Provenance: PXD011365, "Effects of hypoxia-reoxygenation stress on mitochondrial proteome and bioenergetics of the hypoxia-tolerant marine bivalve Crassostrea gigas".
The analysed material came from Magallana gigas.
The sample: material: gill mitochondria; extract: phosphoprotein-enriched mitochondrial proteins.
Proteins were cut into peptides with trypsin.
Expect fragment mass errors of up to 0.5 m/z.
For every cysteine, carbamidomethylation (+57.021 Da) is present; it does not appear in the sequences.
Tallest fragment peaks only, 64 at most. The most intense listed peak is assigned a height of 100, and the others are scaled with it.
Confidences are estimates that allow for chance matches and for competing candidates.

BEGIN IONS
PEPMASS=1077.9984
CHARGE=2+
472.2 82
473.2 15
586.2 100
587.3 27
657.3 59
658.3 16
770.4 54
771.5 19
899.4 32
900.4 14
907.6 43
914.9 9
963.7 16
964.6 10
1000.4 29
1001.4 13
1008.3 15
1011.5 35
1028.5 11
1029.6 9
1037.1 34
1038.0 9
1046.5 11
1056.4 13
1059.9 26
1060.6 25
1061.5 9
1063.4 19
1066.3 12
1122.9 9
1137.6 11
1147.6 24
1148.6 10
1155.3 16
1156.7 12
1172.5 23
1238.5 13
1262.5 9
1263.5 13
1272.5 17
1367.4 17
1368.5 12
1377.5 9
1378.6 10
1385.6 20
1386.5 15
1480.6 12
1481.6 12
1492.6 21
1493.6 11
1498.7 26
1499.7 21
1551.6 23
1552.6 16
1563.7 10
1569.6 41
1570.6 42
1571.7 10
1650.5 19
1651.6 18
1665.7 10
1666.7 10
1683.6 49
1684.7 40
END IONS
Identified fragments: 472.2 (y4), 586.2 (y5 +N), 657.3 (y6 +A), 770.4 (y7 +L), 899.4 (y8 +E), 1000.4 (y9 +T), 1147.6 (y10 +F), 1262.5 (y11 +D), 1377.5 (y12 +D), 1492.6 (y13 +D), 1563.7 (y14 +A), 907.6 (y16²⁺ +YS), 1008.3 (b9), 1385.6 (b12 +FTE), 1498.7 (b13 +L), 1569.6 (b14 +A), 1683.6 (b15 +N), 1011.5 (y18-H2O²⁺), 1238.5 (b11-H2O), 1480.6 (b13-H2O), 1551.6 (b14-H2O), 1665.7 (b15-H2O), 473.2 (y4 isotope), 587.3 (y5 isotope), 658.3 (y6 isotope), 771.5 (y7 isotope), 900.4 (y8 isotope), 1001.4 (y9 isotope), 1148.6 (y10 isotope), 1378.6 (y12 isotope), 1386.5 (b12 isotope), 1481.6 (b13-H2O isotope), 1493.6 (y13 isotope), 1499.7 (b13 isotope), 1552.6 (b14-H2O isotope), 1570.6 (b14 isotope), 1684.7 (b15 isotope)
Candidate sequences:
  DLLYSADDDFTELANPAER (confident)
Molecular formula: C93H139N23O36; Precursor mass error: +3.2 ppm; Bond coverage: 12 of 18; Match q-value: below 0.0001